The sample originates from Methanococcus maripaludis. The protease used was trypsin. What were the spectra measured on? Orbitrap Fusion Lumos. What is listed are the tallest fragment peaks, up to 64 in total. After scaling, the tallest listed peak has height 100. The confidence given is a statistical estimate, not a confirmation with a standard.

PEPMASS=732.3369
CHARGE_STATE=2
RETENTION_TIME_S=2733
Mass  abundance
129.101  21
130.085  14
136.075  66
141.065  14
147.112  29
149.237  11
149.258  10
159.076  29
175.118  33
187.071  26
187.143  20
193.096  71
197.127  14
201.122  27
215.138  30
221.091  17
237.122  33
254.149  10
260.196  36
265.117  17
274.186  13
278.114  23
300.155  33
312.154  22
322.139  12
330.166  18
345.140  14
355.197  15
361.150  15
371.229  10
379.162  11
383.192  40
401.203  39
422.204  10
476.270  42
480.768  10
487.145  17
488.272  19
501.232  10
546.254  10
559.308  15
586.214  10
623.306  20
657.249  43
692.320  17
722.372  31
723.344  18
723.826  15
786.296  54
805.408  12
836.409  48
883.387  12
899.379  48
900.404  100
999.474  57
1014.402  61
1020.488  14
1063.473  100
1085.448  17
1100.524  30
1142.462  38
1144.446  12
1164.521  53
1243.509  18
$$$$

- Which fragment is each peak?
  147.112 [y1 +K] | 260.196 [y2 +L] | 476.270 [y4 +SE] | 623.306 [y5 +M[Oxidation]] | 900.404 [y7 +NY] | 1063.473 [y8 +Y] | 1164.521 [y9 +T] | 187.071 [b2 +AD] | 300.155 [b3 +L] | 401.203 [b4 +T] | 129.101 [y1-H2O] | 130.085 [y1-NH3] | 371.229 [y3-H2O] | 559.308 [y5-CH4SO] | 722.372 [y6-CH4SO] | 836.409 [y7-CH4SO] | 883.387 [y7-NH3] | 999.474 [y8-CH4SO] | 1100.524 [y9-CH4SO] | 383.192 [b4-H2O] | 546.254 [b5-H2O] | 159.076 [a2] | 723.826 [precursor-NH3^2] | 312.154 [internal DLT-H2O] | 330.166 [internal DLT] | 361.150 [internal TYN-H2O] | 379.162 [internal TYN] | 136.075 [immonium Y]

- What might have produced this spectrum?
  ADLTYNYM[Oxidation]SELK (near certain)

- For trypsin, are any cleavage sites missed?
  There are none.